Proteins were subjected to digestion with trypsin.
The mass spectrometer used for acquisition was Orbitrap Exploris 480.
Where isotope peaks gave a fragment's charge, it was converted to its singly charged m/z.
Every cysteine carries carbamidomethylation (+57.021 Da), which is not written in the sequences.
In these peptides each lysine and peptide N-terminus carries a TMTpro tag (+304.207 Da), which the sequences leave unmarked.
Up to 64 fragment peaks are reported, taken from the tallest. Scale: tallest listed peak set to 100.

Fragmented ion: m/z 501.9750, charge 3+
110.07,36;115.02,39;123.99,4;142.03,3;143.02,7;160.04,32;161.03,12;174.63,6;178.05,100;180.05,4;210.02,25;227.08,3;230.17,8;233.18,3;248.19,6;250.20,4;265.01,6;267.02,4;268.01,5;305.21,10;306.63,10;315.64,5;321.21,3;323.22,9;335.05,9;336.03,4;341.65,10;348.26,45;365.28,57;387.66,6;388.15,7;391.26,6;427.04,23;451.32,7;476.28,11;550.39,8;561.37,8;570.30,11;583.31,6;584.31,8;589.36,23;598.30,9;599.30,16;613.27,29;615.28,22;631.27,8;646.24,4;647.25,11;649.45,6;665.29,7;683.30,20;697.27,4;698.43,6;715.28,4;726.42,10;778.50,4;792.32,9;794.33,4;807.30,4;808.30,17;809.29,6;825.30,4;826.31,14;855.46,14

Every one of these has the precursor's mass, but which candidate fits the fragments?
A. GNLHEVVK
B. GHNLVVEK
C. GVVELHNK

Candidate A, GNLHEVVK. Looking at matched b and y ions, we get 8 for A, 3 for B and 1 for C.

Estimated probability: 99%
Assigned peaks:
mz,ion
110.07,immonium H
305.21,whole tag
451.32,y1
476.28,b2
550.39,y2
561.37,a3
589.36,b3
649.45,y3
698.43,a4
726.42,b4
778.50,y4
855.46,b5